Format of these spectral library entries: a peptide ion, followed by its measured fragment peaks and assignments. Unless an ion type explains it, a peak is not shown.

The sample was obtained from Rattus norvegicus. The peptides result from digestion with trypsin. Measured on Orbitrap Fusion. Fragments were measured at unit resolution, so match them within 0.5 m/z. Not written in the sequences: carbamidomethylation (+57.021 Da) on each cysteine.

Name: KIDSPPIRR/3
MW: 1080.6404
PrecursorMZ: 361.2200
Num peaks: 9
157.05 35 y1-H2O
175.08 100 y1
242.19 13 b2
271.20 20 y4^2 or b5^2
319.83 29 y5^2 or b6^2
363.32 34 y6^2
367.13 21 b7-H2O^2
524.28 38 y4-NH3 or b5-NH3
541.30 22 y4 or b5
Match confidence: 98%

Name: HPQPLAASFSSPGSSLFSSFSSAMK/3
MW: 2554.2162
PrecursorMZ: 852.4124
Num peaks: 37
120.24 80 Imm-F
129.07 17 y1-H2O
147.06 31 y1
207.15 26 a2
235.12 56 b2
260.11 15 y2-H2O
278.17 32 y2
345.17 100 b3-H2O
349.17 22 y3
363.16 36 b3
436.28 39 y4
505.26 18 y5-H2O
523.28 45 y5
524.35 16 y5 isotope
573.26 26 b5
644.32 41 b6
670.40 25 y6
697.41 26 b7-H2O
715.36 46 b7
757.35 45 y7
758.49 17 y7 isotope
784.40 49 b8-H2O
785.33 17 b8-H2O isotope
802.44 51 b8
803.38 20 b8 isotope
844.40 64 y8
845.36 29 y8 isotope
949.48 25 b9
991.48 96 y9
992.43 46 y9 isotope
1087.52 30 y10-NH3
1104.56 25 y10
1105.55 62 b11-H2O
1123.58 48 b11
1124.71 22 b11 isotope
1191.63 28 y11
1335.65 20 y13
Match confidence: 99%

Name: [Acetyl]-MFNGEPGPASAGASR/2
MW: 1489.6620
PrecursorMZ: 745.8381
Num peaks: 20
157.10 20 y1-H2O
175.05 13 y1
262.05 24 y2
304.12 8 b2-NH3
321.11 6 b2
372.11 10 y4-H2O
390.16 8 y4
461.24 6 y5
474.23 5 b4-H2O
492.14 15 b4
548.31 10 y6
619.22 6 y7
718.30 14 b6
719.32 6 b6 isotope
773.36 12 y9
852.41 5 y10-H2O
853.39 9 y10-NH3
870.43 100 y10
871.38 29 y10 isotope
1056.47 11 y12
Match confidence: 99%

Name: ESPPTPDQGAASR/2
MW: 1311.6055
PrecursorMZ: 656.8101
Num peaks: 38
175.12 14 y1
189.15 5 a2
199.09 24 b2-H2O
217.07 5 b2
244.13 20 y2-H2O
262.20 3 y2
286.10 2 a3
296.12 35 b3-H2O
314.08 2 b3
316.18 4 y3-NH3
333.26 4 y3
393.13 2 b4-H2O
401.30 30 y8^2
404.23 2 y4
442.90 8 y9-H2O^2
461.20 14 y5
500.32 14 y10^2
512.17 2 b5
539.99 10 y11-H2O^2
548.91 97 y11^2
571.31 2 y6-H2O
572.18 9 y6-NH3
573.36 2 y6-NH3 isotope
589.29 56 y6
590.26 6 y6 isotope
704.31 13 y7
705.24 4 y7 isotope
783.37 2 y8-H2O
801.32 100 y8
802.23 22 y8 isotope
835.30 2 b8-NH3
902.40 25 y9
903.41 7 y9 isotope
981.45 7 y10-H2O
999.42 72 y10
1000.46 24 y10 isotope
1096.55 9 y11
1097.37 3 y11 isotope
Match confidence: 99%

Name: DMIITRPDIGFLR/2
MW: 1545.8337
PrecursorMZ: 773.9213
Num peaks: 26
157.10 9 y1-H2O
175.04 82 y1
219.07 35 a2
229.10 11 b2-H2O
247.01 72 b2
270.12 9 y2-H2O
288.08 17 y2
360.08 42 b3
435.28 11 y3
492.22 11 y4
537.89 10 y9^2
605.33 100 y5
606.40 20 y5 isotope
716.37 73 y12^2
730.26 17 b6
817.45 68 y7
818.40 20 y7 isotope
827.34 12 b7
942.40 44 b8
943.48 26 b8 isotope
1057.48 35 y9-NH3
1058.54 16 y9-NH3 isotope
1074.52 10 y9
1170.65 32 y10-NH3
1171.75 20 y10-NH3 isotope
1259.56 19 b11
Match confidence: 99%